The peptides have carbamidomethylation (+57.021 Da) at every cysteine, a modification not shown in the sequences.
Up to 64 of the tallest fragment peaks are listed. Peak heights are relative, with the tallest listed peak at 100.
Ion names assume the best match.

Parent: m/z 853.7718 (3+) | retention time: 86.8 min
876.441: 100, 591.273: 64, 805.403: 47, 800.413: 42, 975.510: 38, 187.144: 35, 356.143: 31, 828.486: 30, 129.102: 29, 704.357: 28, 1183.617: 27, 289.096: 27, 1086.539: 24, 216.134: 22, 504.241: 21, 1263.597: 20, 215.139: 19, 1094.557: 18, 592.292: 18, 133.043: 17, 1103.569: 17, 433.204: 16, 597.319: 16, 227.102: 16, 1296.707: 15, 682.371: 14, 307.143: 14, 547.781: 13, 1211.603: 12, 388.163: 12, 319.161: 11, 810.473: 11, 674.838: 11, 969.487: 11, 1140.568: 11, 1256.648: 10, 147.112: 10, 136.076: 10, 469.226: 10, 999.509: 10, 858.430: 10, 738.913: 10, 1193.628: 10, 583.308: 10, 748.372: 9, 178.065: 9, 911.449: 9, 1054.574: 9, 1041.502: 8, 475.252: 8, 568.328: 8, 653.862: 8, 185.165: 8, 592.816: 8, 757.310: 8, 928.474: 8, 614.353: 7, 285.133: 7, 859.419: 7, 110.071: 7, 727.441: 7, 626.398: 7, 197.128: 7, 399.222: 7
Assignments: [(147.112, "y1 +K"), (319.161, "y3 +GD"), (433.204, "y4 +N"), (504.241, "y5 +A"), (591.273, "y6 +S"), (704.357, "y7 +I"), (805.403, "y8 +T"), (876.441, "y9 +A"), (975.510, "y10 +V"), (1103.569, "y11 +Q"), (1263.597, "y12 +C"), (215.139, "b2 +TL"), (828.486, "b8"), (1054.574, "b10 +PE"), (1183.617, "b11 +E"), (1296.707, "b12 +I"), (928.474, "b17^2"), (129.102, "y1-H2O"), (858.430, "y9-H2O"), (859.419, "y9-NH3"), (1086.539, "y11-NH3"), (197.128, "b2-H2O"), (810.473, "b8-H2O"), (583.308, "b11-H2O^2"), (187.144, "a2"), (216.134, "internal SK"), (227.102, "internal PE"), (289.096, "internal CQ"), (356.143, "internal PEE"), (388.163, "internal CQV"), (399.222, "internal PVTT"), (469.226, "internal PEEI"), (133.043, "imm(C(cam))")]
Peptide call: TLSKPVTTPEEICQVATISANGDK
Conf.: confident
Mods: only the fixed ones; Monoisotopic mass: 2558.2898 Da; Precursor mass error: +1.5 ppm; Explained intensity: 68%; Backbone bonds with an ion: 15 of 23; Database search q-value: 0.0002; Taxon: Tenebrio molitor; Neutral mass: 2558.294 Da; Residues the ladder does not order: T1-L2, S3-T8, P9-E10, G22-D23

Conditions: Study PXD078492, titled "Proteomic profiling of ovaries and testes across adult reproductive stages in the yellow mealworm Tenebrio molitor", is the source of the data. Taxonomy: Tenebrio molitor. The digestion used trypsin. Fragment spectra were generated by HCD and measured on Q Exactive HF.